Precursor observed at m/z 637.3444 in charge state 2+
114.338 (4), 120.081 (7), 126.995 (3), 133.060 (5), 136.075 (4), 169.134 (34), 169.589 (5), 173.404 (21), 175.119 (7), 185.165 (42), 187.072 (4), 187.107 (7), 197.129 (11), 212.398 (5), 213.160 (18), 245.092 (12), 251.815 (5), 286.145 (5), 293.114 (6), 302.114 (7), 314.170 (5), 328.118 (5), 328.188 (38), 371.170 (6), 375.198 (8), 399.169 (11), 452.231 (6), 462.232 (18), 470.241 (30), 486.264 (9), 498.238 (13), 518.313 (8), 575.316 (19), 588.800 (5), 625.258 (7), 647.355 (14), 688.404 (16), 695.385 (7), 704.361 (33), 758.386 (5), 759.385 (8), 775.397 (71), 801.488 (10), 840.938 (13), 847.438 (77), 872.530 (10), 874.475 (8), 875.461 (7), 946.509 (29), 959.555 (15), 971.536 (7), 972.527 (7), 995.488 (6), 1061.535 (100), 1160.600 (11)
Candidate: LVDVAQ[Deamidated]EMIVR
Confidence: 95%
Next best: -
Mods: deamidation on Q6
Elemental formula: C55H96N14O18S
Precursor error: -0.4 ppm
Share of listed intensity explained: 42%
Bonds covered: 7 of 10
Protein match: DNA-directed RNA polymerase subunit beta' (rpoC, A0A0D8FX28)
Protein positions: 873-883
Neutral mass: 1272.674 Da
Stretches of unproven order: A5-Q6, M8-V10
Labelled peaks:
y1+: 175.12
y4+: 518.31
y5+: 647.36
y7+: 847.44
y8+: 946.51
y9+: 1061.54
y10+: 1160.60
b2+: 213.16
b3+: 328.19
y6-H2O+: 758.39
a2+: 185.17
VDV internal: 314.17

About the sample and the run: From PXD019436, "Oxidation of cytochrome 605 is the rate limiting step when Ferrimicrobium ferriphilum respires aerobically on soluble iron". The analysed material came from Ferrimicrobium acidiphilum DSM 19497. Sample details: strain: DSM 19497; material: cells. The protease used was trypsin. Note that the data were acquired on Orbitrap Fusion with HCD fragmentation.